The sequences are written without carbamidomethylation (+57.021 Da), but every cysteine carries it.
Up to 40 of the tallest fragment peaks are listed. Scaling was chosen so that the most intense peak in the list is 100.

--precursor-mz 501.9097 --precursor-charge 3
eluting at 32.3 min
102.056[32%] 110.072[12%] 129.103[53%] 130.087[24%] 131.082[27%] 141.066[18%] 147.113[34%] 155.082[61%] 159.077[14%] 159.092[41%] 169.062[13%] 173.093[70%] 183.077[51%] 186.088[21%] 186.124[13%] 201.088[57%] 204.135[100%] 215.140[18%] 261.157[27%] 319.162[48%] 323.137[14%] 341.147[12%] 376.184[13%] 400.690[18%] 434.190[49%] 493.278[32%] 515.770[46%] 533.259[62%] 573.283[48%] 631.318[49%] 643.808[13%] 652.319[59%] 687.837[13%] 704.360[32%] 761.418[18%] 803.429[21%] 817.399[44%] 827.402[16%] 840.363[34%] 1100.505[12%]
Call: EAGTDNRNIVDDGK
Probability correct: 99%
Modifications: none; Molecular formula: C59H98N20O26; Explained intensity: 66%; Protein match: tRNA (adenine(58)-N(1))-methyltransferase non-catalytic subunit TRM6 (TRMT6, Q9UJA5); Position in protein: 89-102; Measured neutral mass: 1502.707 Da; Residues whose order the peaks leave open: G3-T4, N6-I9
Identified fragments: 147.113 is y1, 204.135 is y2, 319.162 is y3, 434.190 is y4, 533.259 is y5, 515.770 is y9++, 573.283 is y10++, 652.319 is y12++, 687.837 is y13++, 201.088 is b2, 129.103 is y1-H2O, 130.087 is y1-NH3, 186.124 is y2-H2O, 643.808 is y12-NH3++, 183.077 is b2-H2O, 341.147 is b4-H2O, 840.363 is b8-H2O, 102.056 is a1, 173.093 is a2, 131.082 is GT-CO internal, 141.066 is GT-H2O internal, 159.077 is GT internal

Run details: The origin of the sample is Homo sapiens. Experimental condition: method: Q Exactive, LC-MS/MS. The peptides come from proteins digested with trypsin. Fragmentation type: HCD.